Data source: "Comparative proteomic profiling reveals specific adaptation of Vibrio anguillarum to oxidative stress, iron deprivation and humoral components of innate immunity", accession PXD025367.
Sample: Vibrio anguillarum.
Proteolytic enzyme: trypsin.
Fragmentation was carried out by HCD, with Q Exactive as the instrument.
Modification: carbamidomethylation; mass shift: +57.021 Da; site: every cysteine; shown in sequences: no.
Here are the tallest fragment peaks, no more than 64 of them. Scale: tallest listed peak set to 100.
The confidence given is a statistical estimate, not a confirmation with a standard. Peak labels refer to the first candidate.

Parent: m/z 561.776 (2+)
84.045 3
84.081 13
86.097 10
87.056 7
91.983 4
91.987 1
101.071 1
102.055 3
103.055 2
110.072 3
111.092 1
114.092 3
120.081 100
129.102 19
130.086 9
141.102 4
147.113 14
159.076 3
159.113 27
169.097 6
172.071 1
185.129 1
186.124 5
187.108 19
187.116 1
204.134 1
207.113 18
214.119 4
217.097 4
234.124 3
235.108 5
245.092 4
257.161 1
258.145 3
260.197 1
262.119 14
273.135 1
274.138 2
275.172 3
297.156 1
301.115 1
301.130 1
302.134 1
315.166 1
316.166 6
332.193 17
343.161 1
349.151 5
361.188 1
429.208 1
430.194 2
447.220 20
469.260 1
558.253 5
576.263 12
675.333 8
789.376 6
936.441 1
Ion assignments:
mz,ion
147.113,y1 +K
275.172,y2 +Q
332.193,y3 +G
447.220,y4 +N(+0.98)
576.263,y5 +E
675.333,y6 +V
789.376,y7 +N
936.441,y8 +F
187.108,b2 +VS
129.102,y1-H2O
130.086,y1-NH3
257.161,y2-H2O
258.145,y2-NH3
315.166,y3-NH3
429.208,y4-H2O
430.194,y4-NH3
558.253,y5-H2O
169.097,b2-H2O
316.166,b3-H2O
159.113,a2
186.124,int(NV-CO)
207.113,int(SF-CO)
214.119,int(NV)
217.097,int(SF-H2O)
234.124,int(FN-CO)
235.108,int(SF)
262.119,int(FN)
301.115,int(N(+0.98)GQ)
343.161,int(NVE)
349.151,int(SFN)
361.188,int(FNV)
84.045,immonium E-H2O
84.081,immonium K-NH3
87.056,immonium N
101.071,immonium Q
102.055,immonium E
120.081,immonium F
Candidate sequences:
1. VSFNVEN(+0.98)GQK	very high
PTMs: deamidation on N7; Elemental formula: C48H75N13O18; Matched intensity: 88%; Backbone bonds with an ion: 8 of 9; Organism: Vibrio anguillarum; Precursor neutral mass: 1121.537 Da; Residues the ladder does not order: V1-S2